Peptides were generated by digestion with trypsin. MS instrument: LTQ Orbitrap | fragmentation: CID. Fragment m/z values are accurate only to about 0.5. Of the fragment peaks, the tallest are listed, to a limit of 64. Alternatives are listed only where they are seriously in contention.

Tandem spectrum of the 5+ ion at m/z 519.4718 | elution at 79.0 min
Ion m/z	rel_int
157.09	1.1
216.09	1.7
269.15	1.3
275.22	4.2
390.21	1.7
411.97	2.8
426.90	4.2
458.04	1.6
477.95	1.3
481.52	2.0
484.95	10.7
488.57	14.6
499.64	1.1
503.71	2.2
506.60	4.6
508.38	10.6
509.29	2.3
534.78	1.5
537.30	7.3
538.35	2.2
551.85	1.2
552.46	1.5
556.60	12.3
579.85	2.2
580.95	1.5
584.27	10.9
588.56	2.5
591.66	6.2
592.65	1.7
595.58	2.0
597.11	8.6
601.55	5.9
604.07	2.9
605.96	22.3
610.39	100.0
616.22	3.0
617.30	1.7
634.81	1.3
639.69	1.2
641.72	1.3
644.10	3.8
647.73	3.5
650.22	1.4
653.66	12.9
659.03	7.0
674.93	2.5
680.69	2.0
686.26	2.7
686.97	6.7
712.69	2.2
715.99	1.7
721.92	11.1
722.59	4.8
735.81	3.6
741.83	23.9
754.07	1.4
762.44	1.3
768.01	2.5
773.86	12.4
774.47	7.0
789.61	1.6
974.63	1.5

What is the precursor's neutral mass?
2592.323 Da, from (m/z − 1.00728) × 5.

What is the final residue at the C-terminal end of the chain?
Lysine [K].

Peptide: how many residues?
It has 23 residues.

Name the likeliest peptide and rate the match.
GVSQSLGHHIANDAIRDWVFDKK
Estimated confidence: 0.99

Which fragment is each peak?
m/z 610.39: y15 3+
m/z 741.83: b15-H2O 2+ or y19 3+
m/z 653.66: b18 3+
m/z 773.86: b21 3+
m/z 537.30: y4
m/z 659.03: b13 2+
m/z 601.55: b12 2+
m/z 275.22: y2
m/z 411.97: y6 2+
m/z 538.35: y4 isotope

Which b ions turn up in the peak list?
b12, b13, b18 and b21.

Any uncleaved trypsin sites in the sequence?
Yes: after R16 and K22 (2 in all).

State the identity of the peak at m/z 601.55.
Ion: b12 2+. m/z: 601.55. Corresponds to the first 12 residues (GVSQSLGHHIAN), charge 2+.

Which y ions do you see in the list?
y2, y4, y6 and y15.